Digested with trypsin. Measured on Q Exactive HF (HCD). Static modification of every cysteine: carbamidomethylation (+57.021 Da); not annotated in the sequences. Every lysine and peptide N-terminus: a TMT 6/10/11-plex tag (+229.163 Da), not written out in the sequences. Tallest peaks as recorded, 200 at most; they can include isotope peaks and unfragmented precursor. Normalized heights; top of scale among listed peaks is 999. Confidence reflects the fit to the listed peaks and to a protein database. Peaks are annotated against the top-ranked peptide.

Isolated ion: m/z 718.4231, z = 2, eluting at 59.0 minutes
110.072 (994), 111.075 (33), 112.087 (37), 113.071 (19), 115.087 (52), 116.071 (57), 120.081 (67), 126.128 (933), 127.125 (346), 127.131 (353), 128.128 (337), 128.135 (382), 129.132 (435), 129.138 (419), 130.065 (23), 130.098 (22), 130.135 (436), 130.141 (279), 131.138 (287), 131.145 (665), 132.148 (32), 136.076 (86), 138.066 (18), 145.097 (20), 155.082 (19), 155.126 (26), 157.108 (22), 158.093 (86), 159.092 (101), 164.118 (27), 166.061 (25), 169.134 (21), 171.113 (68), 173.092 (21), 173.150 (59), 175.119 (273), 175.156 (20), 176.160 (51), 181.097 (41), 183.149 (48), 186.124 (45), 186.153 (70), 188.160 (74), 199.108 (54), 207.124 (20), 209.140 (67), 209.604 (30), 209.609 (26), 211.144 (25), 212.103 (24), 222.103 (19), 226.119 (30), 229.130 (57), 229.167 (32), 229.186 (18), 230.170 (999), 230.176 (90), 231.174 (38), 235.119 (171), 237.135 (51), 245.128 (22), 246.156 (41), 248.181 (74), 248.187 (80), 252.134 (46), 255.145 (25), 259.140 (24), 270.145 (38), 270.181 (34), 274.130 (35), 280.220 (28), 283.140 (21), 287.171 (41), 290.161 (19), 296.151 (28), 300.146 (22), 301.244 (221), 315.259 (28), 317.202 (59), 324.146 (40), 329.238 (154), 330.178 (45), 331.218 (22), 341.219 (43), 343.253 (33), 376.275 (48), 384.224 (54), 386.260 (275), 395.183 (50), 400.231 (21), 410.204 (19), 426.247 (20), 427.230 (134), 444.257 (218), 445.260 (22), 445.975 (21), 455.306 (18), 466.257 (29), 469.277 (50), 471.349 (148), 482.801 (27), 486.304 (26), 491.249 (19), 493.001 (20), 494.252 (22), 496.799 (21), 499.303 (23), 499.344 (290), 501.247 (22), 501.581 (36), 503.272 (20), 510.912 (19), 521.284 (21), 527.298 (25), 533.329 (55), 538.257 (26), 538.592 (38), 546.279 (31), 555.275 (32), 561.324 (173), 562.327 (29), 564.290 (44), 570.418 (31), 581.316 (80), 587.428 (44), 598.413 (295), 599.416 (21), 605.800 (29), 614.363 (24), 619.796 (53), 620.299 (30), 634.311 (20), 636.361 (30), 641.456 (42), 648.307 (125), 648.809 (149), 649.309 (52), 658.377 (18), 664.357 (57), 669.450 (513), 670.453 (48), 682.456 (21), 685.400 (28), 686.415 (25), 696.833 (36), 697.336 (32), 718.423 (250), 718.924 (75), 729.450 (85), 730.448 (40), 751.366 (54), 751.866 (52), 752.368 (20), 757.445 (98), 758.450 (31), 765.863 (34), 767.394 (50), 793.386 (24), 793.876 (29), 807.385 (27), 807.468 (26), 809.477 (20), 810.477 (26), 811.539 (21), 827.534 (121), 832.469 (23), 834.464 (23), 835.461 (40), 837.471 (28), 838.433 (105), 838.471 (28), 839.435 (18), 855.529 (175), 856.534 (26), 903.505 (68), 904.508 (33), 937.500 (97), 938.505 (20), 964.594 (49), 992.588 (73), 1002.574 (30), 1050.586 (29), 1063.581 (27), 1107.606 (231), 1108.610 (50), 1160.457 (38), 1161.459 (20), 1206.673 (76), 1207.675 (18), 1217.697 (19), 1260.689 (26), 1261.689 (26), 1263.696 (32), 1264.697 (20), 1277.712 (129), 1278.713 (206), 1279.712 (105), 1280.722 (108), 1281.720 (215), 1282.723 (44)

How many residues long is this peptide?
Length: 11 residues.

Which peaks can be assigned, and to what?
m/z 175.119: y(1) +R
m/z 246.156: y(2) +A
m/z 444.257: y(4) +PT
m/z 581.316: y(5) +H
m/z 767.394: y(6) +W
m/z 838.433: y(7) +A
m/z 937.500: y(8) +V
m/z 1050.586: y(9) +I
m/z 1107.606: y(10) +G
m/z 329.238: b(1) +V
m/z 386.260: b(2) +G
m/z 499.344: b(3) +I
m/z 598.413: b(4) +V
m/z 669.450: b(5) +A
m/z 855.529: b(6) +W
m/z 992.588: b(7) +H
m/z 496.799: b(7)(2+)
m/z 157.108: y(1)-H2O
m/z 158.093: y(1)-NH3
m/z 229.130: y(2)-NH3
m/z 330.178: y(3)-NH3
m/z 426.247: y(4)-H2O
m/z 427.230: y(4)-NH3
m/z 564.290: y(5)-NH3
m/z 301.244: a(1)
m/z 471.349: a(3)
m/z 570.418: a(4)
m/z 641.456: a(5)
m/z 827.534: a(6)
m/z 964.594: a(7)
m/z 718.423: prec(2+)
m/z 145.097: TA-CO internal
m/z 155.082: TA-H2O internal
m/z 171.113: GI internal
m/z 173.092: TA internal
m/z 181.097: PT-H2O internal
m/z 199.108: PT internal
m/z 207.124: HP-CO internal
m/z 235.119: HP internal
m/z 252.134: PTA-H2O internal
m/z 270.145: PTA internal
m/z 270.181: GIV internal
m/z 296.151: WH-CO internal
m/z 324.146: WH internal
m/z 341.219: GIVA internal
m/z 395.183: AWH internal
m/z 494.252: VAWH internal
m/z 110.072: Imm-H
m/z 112.087: Imm-R-NH3
m/z 159.092: Imm-W
m/z 230.170: intact tag
m/z 126.128: reporter
m/z 127.125: reporter
m/z 127.131: reporter
m/z 128.128: reporter
m/z 128.135: reporter
m/z 129.132: reporter
m/z 129.138: reporter
m/z 130.135: reporter
m/z 130.141: reporter
m/z 131.138: reporter
m/z 131.145: reporter
m/z 111.075: Imm-H 13C
m/z 132.148: reporter 13C
m/z 231.174: intact tag 13C
m/z 445.260: y(4) 13C
m/z 599.416: b(4) 13C
m/z 670.453: b(5) 13C
m/z 718.924: prec(2+) 13C
m/z 839.435: y(7) 13C
m/z 856.534: b(6) 13C
m/z 938.505: y(8) 13C
m/z 1108.610: y(10) 13C

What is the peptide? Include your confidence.
VGIVAWHPTAR - firm, 99%

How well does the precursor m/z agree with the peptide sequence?
m/z (calc) = 718.4222; error = +1.2 ppm.

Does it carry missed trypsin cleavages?
Zero missed sites.